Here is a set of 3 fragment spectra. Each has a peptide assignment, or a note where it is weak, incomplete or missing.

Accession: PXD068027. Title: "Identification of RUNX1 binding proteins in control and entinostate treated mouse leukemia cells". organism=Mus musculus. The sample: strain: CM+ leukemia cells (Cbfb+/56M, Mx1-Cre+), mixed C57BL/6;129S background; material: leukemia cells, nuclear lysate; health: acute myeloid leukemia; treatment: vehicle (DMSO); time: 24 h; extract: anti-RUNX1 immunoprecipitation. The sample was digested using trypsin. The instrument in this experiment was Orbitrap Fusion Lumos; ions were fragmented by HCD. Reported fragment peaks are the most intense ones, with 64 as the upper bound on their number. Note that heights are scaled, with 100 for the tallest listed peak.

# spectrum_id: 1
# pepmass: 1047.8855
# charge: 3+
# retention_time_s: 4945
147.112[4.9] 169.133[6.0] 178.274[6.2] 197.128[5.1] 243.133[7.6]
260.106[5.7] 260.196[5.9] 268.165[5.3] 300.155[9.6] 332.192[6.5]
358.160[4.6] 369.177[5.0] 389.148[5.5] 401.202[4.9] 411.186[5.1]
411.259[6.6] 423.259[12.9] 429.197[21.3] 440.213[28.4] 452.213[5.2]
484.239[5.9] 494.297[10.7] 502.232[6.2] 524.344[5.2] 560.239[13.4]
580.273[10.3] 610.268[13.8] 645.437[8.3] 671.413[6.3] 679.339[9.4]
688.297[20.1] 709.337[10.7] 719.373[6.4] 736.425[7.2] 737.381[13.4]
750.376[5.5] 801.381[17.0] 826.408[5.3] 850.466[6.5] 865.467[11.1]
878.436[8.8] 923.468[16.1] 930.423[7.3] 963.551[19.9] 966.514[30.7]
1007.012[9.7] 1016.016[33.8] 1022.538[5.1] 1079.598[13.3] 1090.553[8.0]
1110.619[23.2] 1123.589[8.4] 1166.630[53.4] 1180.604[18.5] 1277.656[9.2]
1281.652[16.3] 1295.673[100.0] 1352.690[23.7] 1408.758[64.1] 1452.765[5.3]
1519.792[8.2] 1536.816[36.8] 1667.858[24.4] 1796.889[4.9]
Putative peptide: VLDELTLSKSDLEM(+15.99)QIESLN(+0.98)EELAYLK as its M+1 isotope
Certainty: possible, 55%
Not ruled out: VLDELTLSKSDLEM(+15.99)QIESLNEELAYLK as its M+2 isotope (unlikely, 10%); anything else (unlikely, 35%)
Peak assignments for the first candidate:
mz,ion
1180.604,y10
423.259,y3
865.467,y7
494.297,y4
736.425,y6
260.196,y2
147.112,y1

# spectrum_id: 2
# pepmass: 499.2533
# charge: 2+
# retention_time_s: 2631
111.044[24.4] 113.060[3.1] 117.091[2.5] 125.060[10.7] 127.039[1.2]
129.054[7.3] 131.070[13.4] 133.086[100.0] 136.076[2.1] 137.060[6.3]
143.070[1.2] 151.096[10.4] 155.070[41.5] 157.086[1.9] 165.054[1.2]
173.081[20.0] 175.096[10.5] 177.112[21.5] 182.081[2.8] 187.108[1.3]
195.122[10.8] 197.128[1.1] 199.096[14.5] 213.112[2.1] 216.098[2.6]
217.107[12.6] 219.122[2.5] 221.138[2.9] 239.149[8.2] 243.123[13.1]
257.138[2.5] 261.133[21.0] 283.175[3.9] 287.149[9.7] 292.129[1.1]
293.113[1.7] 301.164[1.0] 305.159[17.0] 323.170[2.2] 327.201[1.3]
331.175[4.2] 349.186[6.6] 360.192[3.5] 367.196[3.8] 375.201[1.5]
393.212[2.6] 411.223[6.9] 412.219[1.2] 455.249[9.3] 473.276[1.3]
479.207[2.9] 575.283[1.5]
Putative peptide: SQPVYIQY
Certainty: possible, 60%
Not ruled out: anything else (possible, 40%)
Peak assignments:
mz,ion
182.081,y1
216.098,b2
136.076,Y immonium
293.113,y2-NH3
575.283,b5
412.219,b4
292.129,y2-H2O

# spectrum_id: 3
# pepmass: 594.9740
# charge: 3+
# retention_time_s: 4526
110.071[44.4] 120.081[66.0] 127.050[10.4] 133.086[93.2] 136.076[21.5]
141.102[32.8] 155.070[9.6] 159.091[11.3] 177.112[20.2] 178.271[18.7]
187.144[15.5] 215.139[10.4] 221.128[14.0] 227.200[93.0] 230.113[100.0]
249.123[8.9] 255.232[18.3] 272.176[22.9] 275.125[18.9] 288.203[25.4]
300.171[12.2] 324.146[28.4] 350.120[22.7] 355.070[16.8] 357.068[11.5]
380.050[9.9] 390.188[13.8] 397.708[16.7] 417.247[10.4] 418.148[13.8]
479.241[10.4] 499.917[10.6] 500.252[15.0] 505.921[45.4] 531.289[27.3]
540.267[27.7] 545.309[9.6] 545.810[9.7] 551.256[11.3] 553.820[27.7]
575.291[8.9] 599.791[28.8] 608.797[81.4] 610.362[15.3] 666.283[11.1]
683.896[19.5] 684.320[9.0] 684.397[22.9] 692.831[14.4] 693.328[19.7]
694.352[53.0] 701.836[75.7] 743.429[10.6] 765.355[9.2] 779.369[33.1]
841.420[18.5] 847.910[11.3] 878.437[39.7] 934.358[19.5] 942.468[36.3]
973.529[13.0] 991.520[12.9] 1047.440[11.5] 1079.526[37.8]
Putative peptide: IWHHTFYNELRVAP
Certainty: unlikely, 35%
Not ruled out: anything else (likely, 65%)
Peak assignments:
mz,ion
120.081,F immonium
110.071,H immonium
684.397,y6
272.176,a2
136.076,Y immonium
300.171,b2
159.091,W immonium